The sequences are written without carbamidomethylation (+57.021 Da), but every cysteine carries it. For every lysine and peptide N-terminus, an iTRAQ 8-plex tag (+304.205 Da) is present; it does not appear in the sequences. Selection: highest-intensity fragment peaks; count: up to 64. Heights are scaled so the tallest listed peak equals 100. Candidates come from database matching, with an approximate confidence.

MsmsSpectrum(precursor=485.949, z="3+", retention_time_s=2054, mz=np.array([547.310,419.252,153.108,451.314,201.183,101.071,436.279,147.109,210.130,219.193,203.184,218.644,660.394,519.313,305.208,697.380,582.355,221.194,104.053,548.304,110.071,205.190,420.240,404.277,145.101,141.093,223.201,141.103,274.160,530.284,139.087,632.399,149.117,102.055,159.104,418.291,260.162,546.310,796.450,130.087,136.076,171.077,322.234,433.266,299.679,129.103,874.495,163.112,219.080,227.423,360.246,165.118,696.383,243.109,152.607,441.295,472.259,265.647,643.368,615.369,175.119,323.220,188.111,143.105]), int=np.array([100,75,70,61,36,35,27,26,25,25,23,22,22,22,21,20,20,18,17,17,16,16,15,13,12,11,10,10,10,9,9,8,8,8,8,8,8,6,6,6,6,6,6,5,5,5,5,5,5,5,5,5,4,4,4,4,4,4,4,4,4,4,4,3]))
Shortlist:
  NQLVDMK (near certain)
Monoisotopic mass: 1454.8377 Da; Explained intensity: 41%; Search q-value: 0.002; Measured neutral mass: 1454.825 Da
Fragment matches:
| m/z | ion |
|---|---|
| 451.31 | y1 |
| 582.36 | y2 |
| 697.38 | y3 |
| 796.45 | y4 |
| 419.25 | b1 |
| 547.31 | b2 |
| 660.39 | b3 |
| 874.50 | b5 |
| 530.28 | b2-NH3 |
| 643.37 | b3-NH3 |
| 519.31 | a2 |
| 632.40 | a3 |
| 101.07 | Imm-Q |
| 104.05 | Imm-M |

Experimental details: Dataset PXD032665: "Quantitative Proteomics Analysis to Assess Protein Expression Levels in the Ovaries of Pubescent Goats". The sample comes from Capra hircus. The sample: strain: Anhui white goat; material: ovary; itraq mix: prepubertal and pubertal ovaries. Proteins were proteolysed with trypsin. Spectrometer: Q Exactive HF.